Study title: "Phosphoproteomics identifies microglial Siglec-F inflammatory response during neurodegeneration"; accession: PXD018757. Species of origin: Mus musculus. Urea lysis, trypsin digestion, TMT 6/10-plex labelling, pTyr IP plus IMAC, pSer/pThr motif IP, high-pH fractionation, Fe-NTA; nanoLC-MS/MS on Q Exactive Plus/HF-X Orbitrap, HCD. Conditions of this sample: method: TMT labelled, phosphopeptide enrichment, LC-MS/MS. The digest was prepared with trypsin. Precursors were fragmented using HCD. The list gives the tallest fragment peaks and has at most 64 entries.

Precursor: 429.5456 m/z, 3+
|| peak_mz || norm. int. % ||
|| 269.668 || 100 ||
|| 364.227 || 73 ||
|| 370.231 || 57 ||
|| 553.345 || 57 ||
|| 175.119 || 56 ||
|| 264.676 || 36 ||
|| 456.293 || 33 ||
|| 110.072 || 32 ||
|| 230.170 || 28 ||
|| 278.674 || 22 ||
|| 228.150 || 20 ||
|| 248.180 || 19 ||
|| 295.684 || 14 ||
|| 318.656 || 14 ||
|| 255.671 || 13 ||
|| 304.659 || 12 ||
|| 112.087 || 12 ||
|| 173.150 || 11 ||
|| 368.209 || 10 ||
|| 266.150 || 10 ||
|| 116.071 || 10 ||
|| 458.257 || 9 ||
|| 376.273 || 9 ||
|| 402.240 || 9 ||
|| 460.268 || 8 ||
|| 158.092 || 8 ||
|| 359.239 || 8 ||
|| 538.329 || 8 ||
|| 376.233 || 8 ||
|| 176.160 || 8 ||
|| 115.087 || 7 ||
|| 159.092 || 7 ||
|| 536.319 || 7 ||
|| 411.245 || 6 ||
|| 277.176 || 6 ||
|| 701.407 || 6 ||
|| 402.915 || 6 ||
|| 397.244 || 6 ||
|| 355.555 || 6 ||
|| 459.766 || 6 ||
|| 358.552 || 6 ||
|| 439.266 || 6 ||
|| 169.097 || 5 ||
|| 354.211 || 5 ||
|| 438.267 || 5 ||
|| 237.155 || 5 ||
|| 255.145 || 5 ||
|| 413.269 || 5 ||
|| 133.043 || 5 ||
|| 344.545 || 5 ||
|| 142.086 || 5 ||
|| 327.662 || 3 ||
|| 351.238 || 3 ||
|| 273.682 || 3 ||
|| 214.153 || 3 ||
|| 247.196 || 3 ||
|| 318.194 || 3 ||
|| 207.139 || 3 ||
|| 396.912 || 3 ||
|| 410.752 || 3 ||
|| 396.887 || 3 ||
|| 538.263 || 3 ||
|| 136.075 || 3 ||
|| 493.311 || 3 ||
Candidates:
1. [TMT6plex]-S[Phospho]RT[Phospho]PPAIR, probability 99%
Formula: C46[13C]4H90N15[15N]O19P2
Precursor error: +0.1 ppm
Explained intensity: 31%
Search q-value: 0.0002
Protein: Serine/arginine repetitive matrix protein 2 (Srrm2, Q8BTI8)
Position in protein: 1972-1979
Measured neutral mass: 1285.615 Da
What each peak is: {"y1": 175.119, "y3": 359.239, "y4": 456.293, "y5": 553.345, "y5^2+": 277.176, "y1-NH3": 158.092, "y4-NH3": 439.266, "y5-NH3": 536.319, "b2-H3PO4^2+": 228.150, "b3-H3PO4^2+": 318.656, "prec-H3PO4^3+": 396.887, "int(PPA)": 266.150, "imm R-NH3": 112.087, "whole tag": 230.170}